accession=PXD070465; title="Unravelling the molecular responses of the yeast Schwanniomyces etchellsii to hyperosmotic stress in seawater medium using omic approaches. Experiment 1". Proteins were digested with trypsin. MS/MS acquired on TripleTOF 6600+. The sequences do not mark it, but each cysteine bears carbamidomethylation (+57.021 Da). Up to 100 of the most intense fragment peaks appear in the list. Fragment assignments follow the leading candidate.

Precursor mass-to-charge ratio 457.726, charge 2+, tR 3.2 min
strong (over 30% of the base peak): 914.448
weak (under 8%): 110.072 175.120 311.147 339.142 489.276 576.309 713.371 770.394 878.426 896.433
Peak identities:
y1 +R	175.120
y4 +NTV	489.276
y5 +S	576.309
y6 +H	713.371
y7 +G	770.394
b4	339.142
a4	311.147
p	914.448
Imm-H	110.072
Peptide matches:
1. GSGHSNTVR (99%)
Modifications: none | Calculated mass: 913.4366 Da | Cleavages seen: 5 of 8 | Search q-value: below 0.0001 | Residues the ladder does not order: G1-S2, N6-V8